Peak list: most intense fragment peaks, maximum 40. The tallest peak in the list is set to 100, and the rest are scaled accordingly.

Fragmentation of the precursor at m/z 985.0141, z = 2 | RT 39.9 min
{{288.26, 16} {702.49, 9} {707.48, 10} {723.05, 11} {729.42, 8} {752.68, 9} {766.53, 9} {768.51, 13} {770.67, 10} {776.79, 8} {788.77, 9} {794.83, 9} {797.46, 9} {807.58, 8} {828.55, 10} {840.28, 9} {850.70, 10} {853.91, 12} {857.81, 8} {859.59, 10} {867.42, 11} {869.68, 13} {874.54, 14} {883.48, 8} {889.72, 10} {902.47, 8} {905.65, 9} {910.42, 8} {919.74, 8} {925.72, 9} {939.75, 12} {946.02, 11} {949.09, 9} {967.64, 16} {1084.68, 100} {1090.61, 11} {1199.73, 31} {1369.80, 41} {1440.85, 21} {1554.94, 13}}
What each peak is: y2 (288.26) | y6 (702.49) | b8 (770.67) | b9-H2O (867.42) | y7 (874.54) | y17-H2O++ (925.72) | y9 (1084.68) | y10 (1199.73) | y12 (1369.80) | y13 (1440.85) | y14 (1554.94)
Peptide call: TLAENAGLDPID(+57.02)SLVDLR [less likely, 35%]
Neutral mass: 1968.014 Da

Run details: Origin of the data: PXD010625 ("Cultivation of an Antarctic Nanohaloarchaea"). Experimental condition: run type: fraction series; organism: Candidatus Nanohaloarchaeum antarcticus with Halorubrum lacusprofundi (enrichment co-culture); material: cells (whole cell protein extract); extract: SDS-PAGE gel slice, in-gel trypsin digest; fraction: gel slice 95-175 kDa. Proteolytic enzyme: trypsin. These spectra were measured on Orbitrap Fusion Lumos. Low-resolution MS/MS; allow 0.5 m/z on fragment masses.